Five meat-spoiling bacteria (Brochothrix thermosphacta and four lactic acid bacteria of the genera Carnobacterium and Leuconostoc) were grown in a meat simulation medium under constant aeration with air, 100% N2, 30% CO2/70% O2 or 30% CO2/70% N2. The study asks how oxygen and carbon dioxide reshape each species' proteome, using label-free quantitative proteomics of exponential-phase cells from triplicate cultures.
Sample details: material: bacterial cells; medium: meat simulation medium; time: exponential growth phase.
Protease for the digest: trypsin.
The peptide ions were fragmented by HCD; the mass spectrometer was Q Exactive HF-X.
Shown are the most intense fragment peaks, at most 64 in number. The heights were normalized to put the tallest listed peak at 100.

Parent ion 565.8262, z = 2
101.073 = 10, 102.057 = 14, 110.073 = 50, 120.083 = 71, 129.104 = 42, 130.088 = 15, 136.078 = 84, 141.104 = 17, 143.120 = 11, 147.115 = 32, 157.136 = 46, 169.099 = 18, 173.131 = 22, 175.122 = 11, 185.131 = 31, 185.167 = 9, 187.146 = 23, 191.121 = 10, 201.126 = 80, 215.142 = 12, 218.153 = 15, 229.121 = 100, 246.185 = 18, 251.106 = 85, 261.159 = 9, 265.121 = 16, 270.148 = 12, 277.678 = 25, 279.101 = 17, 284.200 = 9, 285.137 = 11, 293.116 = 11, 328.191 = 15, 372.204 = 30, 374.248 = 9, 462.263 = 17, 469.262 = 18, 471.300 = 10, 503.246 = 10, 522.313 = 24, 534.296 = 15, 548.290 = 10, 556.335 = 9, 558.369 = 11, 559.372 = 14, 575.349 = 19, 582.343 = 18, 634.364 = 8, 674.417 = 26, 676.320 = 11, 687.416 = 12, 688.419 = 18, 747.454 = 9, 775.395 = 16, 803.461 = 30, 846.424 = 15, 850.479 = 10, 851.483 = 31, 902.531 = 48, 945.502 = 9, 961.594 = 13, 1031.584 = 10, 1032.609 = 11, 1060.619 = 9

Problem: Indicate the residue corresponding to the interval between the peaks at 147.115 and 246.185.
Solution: The residue matching the gap of 99.070 is valine (V), residue mass 99.068.

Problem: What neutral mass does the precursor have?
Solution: 1129.638 Da, i.e. (m/z − 1.00728) × 2.

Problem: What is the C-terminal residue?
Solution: Lysine, K.

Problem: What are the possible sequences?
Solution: VEVEVITDVK
Estimated confidence: very strong, 99%
Close rivals: none found

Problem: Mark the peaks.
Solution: y1 = 147.115, y2 = 246.185, y4 = 462.263, y5 = 575.349, y6 = 674.417, y7 = 803.461, y8 = 902.531, y9 = 1031.584, b2 = 229.121, b3 = 328.191, y1-H2O = 129.104, y1-NH3 = 130.088, a2 = 201.126, immonium E = 102.057
Probable second peptide in the scan: DYYEALGVAK, charge 2, m/z 564.79; its peaks: y2 = 218.153, b2 = 279.101, y4 = 374.248, y6 = 558.369, y7 = 687.416, y8 = 850.479